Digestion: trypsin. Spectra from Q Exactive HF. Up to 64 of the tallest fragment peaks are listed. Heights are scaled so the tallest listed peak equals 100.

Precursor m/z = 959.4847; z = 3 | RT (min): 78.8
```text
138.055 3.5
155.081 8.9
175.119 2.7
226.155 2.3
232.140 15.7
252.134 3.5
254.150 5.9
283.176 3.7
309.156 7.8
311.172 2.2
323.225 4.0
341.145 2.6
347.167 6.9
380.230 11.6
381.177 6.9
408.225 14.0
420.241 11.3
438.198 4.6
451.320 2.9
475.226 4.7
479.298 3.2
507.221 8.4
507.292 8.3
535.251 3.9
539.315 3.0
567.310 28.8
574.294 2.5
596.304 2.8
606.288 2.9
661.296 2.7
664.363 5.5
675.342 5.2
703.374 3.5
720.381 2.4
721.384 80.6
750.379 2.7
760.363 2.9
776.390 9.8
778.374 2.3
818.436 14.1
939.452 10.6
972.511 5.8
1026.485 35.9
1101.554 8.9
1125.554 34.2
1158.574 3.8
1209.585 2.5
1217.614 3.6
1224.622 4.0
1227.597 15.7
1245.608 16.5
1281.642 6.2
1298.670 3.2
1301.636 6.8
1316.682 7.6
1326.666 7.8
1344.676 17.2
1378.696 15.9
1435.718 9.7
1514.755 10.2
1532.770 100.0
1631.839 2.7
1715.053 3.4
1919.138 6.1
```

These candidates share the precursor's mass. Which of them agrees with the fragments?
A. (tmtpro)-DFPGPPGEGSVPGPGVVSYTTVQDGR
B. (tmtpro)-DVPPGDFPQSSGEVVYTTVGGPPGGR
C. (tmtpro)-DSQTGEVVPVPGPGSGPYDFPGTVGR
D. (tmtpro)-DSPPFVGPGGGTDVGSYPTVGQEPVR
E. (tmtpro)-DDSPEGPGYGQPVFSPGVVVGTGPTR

(tmtpro)-DFPGPPGEGSVPGPGVVSYTTVQDGR, choice A.

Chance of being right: 99%
Peak assignments:
int. PG: 155.081
y(1): 175.119
y(2): 232.140
int. PGP: 252.134
int. VPG: 254.150
int. GPPG: 309.156
int. GPGV: 311.172
int. PGEG: 341.145
y(3): 347.167
int. PPGE: 381.177
int. PGPGV: 408.225
b(1): 420.241
int. PPGEG: 438.198
y(4): 475.226
int. PGPGVV: 507.292
int. PGPPGE: 535.251
a(2): 539.315
b(2): 567.310
y(5): 574.294
b(3): 664.363
y(6): 675.342
b(4)-H2O: 703.374
b(4): 721.384
y(7): 776.390
b(5): 818.436
y(8): 939.452
b(7): 972.511
y(9): 1026.485
b(8): 1101.554
y(10): 1125.554
b(9): 1158.574
a(10): 1217.614
y(11): 1224.622
b(10)-H2O: 1227.597
b(10): 1245.608
y(12): 1281.642
a(11): 1316.682
b(11)-H2O: 1326.666
b(11): 1344.676
y(13): 1378.696
y(14): 1435.718
y(15)-H2O: 1514.755
y(15): 1532.770
y(16): 1631.839